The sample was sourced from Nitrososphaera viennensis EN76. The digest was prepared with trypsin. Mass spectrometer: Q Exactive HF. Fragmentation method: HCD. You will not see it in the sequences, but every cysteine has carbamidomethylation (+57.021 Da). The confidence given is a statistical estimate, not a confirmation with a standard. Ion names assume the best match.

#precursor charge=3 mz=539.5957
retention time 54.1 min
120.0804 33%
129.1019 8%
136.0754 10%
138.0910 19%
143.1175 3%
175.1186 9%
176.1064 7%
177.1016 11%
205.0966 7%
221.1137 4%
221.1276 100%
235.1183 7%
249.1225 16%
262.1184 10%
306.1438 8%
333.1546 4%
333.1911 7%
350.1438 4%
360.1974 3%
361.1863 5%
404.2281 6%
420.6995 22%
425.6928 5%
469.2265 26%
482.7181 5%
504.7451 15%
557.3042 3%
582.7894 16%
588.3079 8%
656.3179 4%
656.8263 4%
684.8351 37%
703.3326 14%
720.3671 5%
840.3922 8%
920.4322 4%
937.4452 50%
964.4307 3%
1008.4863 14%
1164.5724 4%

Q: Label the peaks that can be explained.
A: 120.0804 -> immonium F; 175.1186 -> y1; 177.1016 -> internal FG-CO; 205.0966 -> internal FG; 221.1276 -> a2; 235.1183 -> internal PH; 249.1225 -> b2; 262.1184 -> internal GFG; 306.1438 -> b3; 350.1438 -> internal PHD; 360.1974 -> y3; 361.1863 -> internal GFGV; 420.6995 -> y7++; 469.2265 -> y8++; 504.7451 -> y9++; 582.7894 -> y11++; 588.3079 -> y5; 656.3179 -> y12++; 684.8351 -> y13++; 703.3326 -> y6; 840.3922 -> y7; 937.4452 -> y8; 1008.4863 -> y9; 1164.5724 -> y11

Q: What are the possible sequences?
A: TFGFGVAPHDVEQGR - high, 99%

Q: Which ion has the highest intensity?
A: m/z: 221.1276 | Ion: a2 | Description: the first 2 residues (TF), charge 1+, minus CO